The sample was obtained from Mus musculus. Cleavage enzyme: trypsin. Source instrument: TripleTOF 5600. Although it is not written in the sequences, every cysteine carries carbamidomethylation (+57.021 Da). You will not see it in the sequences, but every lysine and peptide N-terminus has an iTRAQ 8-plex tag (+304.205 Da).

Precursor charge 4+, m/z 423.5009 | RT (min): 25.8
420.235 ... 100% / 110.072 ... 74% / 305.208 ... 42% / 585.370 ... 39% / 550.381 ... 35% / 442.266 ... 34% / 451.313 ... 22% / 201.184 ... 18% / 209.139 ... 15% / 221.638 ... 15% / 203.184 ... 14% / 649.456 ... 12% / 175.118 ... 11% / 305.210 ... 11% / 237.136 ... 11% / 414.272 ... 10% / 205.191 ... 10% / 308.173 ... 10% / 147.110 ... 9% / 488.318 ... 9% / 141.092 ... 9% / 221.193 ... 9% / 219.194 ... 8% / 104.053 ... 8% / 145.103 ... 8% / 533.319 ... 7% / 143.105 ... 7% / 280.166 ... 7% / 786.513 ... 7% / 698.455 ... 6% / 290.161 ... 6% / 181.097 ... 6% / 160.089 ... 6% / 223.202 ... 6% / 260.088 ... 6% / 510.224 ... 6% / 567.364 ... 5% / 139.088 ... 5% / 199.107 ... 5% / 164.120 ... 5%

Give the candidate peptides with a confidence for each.
#1 DLSDGIHVVK | 99%

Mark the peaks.
110.072 [imm H]; 305.210 [intact tag]; 420.235 [b1]; 451.313 [y1]; 533.319 [b2]; 550.381 [y2]; 649.456 [y3]; 786.513 [y4]